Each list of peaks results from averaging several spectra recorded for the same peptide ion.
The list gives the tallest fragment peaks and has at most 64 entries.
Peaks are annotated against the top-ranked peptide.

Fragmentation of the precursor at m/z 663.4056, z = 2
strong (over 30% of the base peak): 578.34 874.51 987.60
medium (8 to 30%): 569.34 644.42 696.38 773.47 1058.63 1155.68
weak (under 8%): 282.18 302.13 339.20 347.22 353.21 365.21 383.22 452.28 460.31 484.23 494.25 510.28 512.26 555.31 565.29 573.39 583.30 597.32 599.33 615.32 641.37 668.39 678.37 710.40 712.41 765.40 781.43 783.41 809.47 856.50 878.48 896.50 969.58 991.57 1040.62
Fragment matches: 347.22 y3 +SLK, 460.31 y4 +L, 573.39 y5 +L, 644.42 y6 +A, 773.47 y7 +E, 874.51 y8 +T, 987.60 y9 +L, 1058.63 y10 +A, 1155.68 y11 +P, 578.34 y11^2+, 339.20 b4, 452.28 b5 +L, 856.50 y8-H2O, 969.58 y9-H2O, 1040.62 y10-H2O, 569.34 y11-H2O^2+, 282.18 int(PAL), 302.13 int(TEA), 383.22 int(PALT), 512.26 int(PALTE), 583.30 int(PALTEA)
Sequence: AVPALTEALLSLK, high, 99%
Modified residues: none; Chemical formula: C61H108N14O18; Matched intensity: 84%; Cleavages seen: 9 of 12

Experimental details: The sample is from Zea mays. Fragmented using CID.